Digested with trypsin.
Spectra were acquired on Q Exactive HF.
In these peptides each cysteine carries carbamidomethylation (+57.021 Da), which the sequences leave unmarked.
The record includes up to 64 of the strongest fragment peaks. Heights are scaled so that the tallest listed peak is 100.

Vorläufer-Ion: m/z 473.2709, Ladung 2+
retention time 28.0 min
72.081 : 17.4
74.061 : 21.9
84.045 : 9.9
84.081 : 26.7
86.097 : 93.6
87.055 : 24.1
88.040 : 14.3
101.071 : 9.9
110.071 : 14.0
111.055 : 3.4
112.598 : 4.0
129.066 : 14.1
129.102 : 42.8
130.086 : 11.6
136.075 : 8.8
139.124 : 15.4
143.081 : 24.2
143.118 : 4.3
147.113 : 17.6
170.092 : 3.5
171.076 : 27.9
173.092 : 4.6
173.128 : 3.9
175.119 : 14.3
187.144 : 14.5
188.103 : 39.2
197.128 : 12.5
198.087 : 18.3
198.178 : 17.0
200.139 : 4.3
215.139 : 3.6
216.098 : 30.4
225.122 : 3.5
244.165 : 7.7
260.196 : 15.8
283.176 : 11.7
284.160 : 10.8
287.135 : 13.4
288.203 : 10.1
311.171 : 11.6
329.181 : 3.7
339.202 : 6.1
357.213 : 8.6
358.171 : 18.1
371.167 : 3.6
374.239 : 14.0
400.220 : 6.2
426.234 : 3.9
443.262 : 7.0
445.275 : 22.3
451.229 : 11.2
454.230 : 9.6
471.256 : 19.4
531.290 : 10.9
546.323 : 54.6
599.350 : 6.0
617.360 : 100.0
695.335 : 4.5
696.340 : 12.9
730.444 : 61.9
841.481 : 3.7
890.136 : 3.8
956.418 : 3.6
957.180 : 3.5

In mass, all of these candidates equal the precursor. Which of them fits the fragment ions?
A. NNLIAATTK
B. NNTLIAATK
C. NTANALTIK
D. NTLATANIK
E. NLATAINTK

D, which is NTLATANIK.

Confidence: 99%
Interpreted peaks:
147.113	y1
260.196	y2
374.239	y3
445.275	y4
546.323	y5
617.360	y6
730.444	y7
216.098	b2
329.181	b3
400.220	b4
129.102	y1-H2O
130.086	y1-NH3
357.213	y3-NH3
599.350	y6-H2O
198.087	b2-H2O
311.171	b3-H2O
87.055	a1
188.103	a2
173.092	int(AT)
187.144	int(TL-CO)
197.128	int(TL-H2O)
215.139	int(TL)
287.135	int(TAN)
358.171	int(ATAN)
74.061	T immonium
84.081	K-NH3 immonium
86.097	L/I immonium